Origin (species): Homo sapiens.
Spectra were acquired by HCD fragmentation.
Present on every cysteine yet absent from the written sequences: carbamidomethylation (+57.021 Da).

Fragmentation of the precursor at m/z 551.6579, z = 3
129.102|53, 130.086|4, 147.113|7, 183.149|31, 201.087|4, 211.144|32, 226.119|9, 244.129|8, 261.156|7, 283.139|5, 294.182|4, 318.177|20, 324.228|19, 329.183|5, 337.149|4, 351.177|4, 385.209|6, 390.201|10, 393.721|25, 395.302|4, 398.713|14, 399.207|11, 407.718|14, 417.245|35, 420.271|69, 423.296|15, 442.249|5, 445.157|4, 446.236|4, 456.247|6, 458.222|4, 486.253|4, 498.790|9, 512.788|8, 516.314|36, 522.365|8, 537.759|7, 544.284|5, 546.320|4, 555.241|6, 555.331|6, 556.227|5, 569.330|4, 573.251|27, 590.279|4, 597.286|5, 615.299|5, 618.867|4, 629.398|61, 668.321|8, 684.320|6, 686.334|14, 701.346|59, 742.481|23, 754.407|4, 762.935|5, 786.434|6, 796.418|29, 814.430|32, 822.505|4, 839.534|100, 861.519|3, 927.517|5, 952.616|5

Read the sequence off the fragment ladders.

The neutral mass calculated from the precursor m/z 551.6579 and charge 3+ is 1651.952 Da.

From the C-terminus, the y series, with water plus one proton (19.018) as its origin:
y1 147.113: +128.095 = K
y2 261.156: +114.043 = N
y3 318.177: +57.021 = G
y4 417.245: +99.068 = V
y5 516.314: +99.069 = V
y6 629.398: +113.084 = L/I
y7 742.481: +113.083 = L/I
y8 839.534: +97.053 = P
y9 952.616: +113.082 = L/I
Step from the last y ion to MH+: 700.34 = a gap of unknown composition

The b series is read from the N-terminus and starts from a proton (1.007):
b(n) 329.183: +328.176 = a gap of unknown composition
b(n) 458.222: +129.039 = E
b(n) 573.251: +115.029 = D
b(n) 701.346: +128.095 = K
b(n) 814.430: +113.084 = L/I

Reading, N- to C-terminus: [gap 328.176]EDKLPLLVVGNK (unresolved stretches are given as masses). L stands for leucine or isoleucine, which have the same mass.

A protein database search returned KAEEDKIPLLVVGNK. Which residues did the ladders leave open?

The gap of 328.176 is KAE, calculated 328.175.
Calculated mass 1651.951 Da; observed 1651.952 Da.

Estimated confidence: 0.99
Labelled peaks:
129.102  y1-H2O
130.086  y1-NH3
147.113  y1
183.149  int(IP-CO)
201.087  int(AE)
211.144  int(IP)
244.129  y2-NH3
261.156  y2
318.177  y3
324.228  int(IPL)
329.183  b3
351.177  b6^2
398.713  b7-H2O^2
399.207  b7-NH3^2
407.718  b7^2
417.245  y4
420.271  y8^2
423.296  int(PLLV)
445.157  int(AEED)
456.247  b8^2
458.222  b4
486.253  int(EDKI)
512.788  b9^2
516.314  y5
522.365  int(PLLVV)
555.241  b5-H2O
556.227  b5-NH3
569.330  b10^2
573.251  b5
618.867  b11^2
629.398  y6
684.320  b6-NH3
701.346  b6
742.481  y7
762.935  y14^2
786.434  a7
796.418  b7-H2O
814.430  b7
822.505  y8-NH3
839.534  y8
952.616  y9